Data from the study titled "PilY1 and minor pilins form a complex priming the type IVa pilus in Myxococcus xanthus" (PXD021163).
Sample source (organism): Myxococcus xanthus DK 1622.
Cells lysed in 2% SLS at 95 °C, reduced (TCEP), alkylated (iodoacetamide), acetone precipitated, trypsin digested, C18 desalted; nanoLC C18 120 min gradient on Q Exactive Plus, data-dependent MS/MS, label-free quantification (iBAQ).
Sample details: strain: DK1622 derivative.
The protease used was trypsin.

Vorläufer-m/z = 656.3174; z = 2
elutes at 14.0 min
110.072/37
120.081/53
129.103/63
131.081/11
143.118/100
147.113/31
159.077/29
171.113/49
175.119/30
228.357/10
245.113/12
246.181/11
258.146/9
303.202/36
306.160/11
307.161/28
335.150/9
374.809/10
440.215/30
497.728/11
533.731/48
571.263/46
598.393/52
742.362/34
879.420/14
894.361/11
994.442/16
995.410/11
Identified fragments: 147.113 y1 +K, 246.181 y2 +V, 303.202 y3 +G, 742.362 y7, 879.420 y8 +H, 440.215 y8²⁺, 994.442 y9 +D, 497.728 y9²⁺, 571.263 y10²⁺ +F, 171.113 b2 +AV, 533.731 b10²⁺, 129.103 y1-H2O, 143.118 a2, 110.072 imm H, 120.081 imm F
Candidate: AVFDHC[Carbamidomethyl]AAHGVK
Confidence in the match: secure, 99%
Also possible: n/a
Modifications: carbamidomethylation on C6 | Mass error: +1.0 ppm | Intensity explained: 71% | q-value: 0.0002 | Precursor neutral mass: 1310.620 Da | Order not fixed by the main ion series: A1-V2, C6-H9